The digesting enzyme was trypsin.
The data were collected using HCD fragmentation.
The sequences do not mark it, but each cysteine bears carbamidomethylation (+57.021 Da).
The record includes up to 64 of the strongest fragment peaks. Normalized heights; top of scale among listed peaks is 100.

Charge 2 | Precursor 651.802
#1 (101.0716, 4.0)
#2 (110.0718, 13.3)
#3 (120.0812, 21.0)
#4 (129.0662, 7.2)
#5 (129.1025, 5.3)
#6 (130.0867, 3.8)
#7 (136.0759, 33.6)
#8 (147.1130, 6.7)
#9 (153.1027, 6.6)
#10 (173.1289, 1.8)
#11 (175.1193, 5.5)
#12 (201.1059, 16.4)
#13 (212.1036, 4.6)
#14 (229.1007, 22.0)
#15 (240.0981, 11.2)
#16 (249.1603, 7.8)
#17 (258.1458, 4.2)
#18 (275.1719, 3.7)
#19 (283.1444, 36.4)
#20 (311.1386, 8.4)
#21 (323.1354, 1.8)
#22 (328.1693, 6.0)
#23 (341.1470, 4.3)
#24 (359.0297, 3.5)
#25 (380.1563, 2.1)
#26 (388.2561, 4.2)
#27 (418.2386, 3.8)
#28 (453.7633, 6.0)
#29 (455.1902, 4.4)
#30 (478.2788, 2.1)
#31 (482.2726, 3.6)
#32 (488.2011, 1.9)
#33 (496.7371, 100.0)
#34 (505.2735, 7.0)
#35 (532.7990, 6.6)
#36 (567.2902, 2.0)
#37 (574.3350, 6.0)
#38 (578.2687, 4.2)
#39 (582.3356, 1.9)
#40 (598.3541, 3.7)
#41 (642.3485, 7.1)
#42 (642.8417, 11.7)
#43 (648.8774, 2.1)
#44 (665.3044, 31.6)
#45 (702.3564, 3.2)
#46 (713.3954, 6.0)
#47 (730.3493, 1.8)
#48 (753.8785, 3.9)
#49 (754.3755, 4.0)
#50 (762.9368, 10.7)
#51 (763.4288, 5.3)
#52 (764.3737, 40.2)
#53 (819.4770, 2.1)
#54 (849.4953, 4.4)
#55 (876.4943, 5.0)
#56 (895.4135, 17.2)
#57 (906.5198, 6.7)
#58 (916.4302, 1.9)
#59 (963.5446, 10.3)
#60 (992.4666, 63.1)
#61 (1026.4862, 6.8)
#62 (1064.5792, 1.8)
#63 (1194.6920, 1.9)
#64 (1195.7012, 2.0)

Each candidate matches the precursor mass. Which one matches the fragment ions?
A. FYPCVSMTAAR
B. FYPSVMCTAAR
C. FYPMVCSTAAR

FYPMVCSTAAR, listed as C. Series b and y, matched ions: 7 for A, 7 for B and 10 for C.

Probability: 0.99
Explained peaks:
ion	m/z
y1 +R	175.1193
y4 +TAA	418.2386
y5 +S	505.2735
y6 +C	665.3044
y7 +V	764.3737
y8 +M	895.4135
y9 +P	992.4666
y9^2+	496.7371
y10^2+ +Y	578.2687
b2 +FY	311.1386
a2	283.1444
int PM-CO	201.1059
int PM	229.1007
int PMV	328.1693
int PMVC	488.2011
imm. F	120.0812
imm. Y	136.0759